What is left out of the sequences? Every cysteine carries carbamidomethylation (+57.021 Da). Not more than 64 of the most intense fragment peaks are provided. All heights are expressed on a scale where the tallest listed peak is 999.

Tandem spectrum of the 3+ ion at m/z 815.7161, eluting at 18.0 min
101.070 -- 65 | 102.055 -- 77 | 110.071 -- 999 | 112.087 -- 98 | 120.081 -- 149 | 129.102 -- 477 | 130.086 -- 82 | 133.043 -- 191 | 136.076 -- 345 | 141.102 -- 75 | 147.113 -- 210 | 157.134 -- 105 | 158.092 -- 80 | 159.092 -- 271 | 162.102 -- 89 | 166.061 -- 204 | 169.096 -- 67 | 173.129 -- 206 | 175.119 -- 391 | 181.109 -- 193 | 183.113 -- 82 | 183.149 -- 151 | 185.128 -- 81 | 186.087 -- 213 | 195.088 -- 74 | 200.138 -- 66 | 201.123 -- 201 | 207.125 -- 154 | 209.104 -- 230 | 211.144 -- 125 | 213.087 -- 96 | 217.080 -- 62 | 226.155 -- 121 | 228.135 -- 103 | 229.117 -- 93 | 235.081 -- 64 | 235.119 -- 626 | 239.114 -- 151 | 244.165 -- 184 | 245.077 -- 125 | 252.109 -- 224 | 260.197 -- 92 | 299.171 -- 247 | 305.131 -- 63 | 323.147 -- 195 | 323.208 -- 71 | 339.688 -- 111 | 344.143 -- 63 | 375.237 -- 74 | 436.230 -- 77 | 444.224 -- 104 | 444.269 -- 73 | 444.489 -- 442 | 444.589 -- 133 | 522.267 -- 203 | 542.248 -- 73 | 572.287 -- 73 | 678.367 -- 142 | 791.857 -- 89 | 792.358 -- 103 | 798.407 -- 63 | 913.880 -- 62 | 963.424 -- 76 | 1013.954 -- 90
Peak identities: 175.12 [y1] | 522.27 [y4] | 678.37 [y5] | 339.69 [y5^2+] | 791.86 [y12^2+] | 963.42 [y15^2+] | 1013.95 [y16^2+] | 185.13 [b2] | 158.09 [y1-NH3] | 157.13 [a2] | 344.14 [internal VED] | 102.06 [immonium E] | 110.07 [immonium H] | 112.09 [immonium R-NH3] | 133.04 [immonium C(cam)] | 136.08 [immonium Y] | 159.09 [immonium W] | 792.36 [y12^2+ isotope]
Putative peptide: LAPHTVEDVTCNEWDRPYSR 90%
Modifications: only the fixed ones; Elemental formula: C105H157N31O35S; Precursor error: +3.5 ppm; Share of listed intensity explained: 34%; Bonds covered: 7 of 19; Order not shown by the fragments: L1-A2, P3-H4, V6-D8, V9-D15, P17-S19

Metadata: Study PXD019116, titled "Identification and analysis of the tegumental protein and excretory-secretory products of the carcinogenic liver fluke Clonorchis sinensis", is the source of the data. Species listed for the study: Rattus norvegicus and Clonorchis sinensis. Proteome characterisation of adult Clonorchis sinensis liver flukes, a carcinogenic parasite, to find excretory-secretory products, tegument proteins and outer surface proteins. Three fractions were each analysed once: 6-h culture supernatant, sequentially extracted tegument, and surface-biotinylated proteins purified by streptavidin. Conditions of this sample: time: adult stage. For digestion, trypsin was used. The mass spectrometer was LTQ Orbitrap Elite.